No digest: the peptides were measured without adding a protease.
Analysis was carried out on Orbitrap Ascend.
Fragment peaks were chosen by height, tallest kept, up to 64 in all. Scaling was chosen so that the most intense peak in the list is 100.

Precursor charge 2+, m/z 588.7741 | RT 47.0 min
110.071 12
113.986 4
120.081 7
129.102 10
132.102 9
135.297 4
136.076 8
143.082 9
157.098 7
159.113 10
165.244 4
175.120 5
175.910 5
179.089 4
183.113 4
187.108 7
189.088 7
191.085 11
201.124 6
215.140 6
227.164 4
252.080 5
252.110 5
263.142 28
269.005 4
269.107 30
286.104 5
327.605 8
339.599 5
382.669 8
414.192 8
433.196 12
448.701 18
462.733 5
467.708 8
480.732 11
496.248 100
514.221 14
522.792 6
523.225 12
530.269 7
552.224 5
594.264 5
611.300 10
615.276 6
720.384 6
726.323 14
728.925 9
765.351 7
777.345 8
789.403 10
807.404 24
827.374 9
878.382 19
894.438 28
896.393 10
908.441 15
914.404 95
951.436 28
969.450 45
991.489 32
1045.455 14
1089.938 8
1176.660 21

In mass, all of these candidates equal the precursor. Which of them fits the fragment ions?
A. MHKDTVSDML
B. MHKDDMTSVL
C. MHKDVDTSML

Final answer: C, MHKDVDTSML. b and y ion matches: 7 for A, 5 for B and 11 for C.

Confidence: near certain, 99%
Assigned peaks: 110.071 imm. H, 132.102 y1, 263.142 y2, 269.107 b2, 414.192 b7(2+), 448.701 b8-18(2+), 514.221 b9-18(2+), 523.225 b9(2+), 594.264 b5-17, 611.300 b5, 726.323 b6, 827.374 b7, 896.393 b8-18, 908.441 y8, 914.404 b8, 1045.455 b9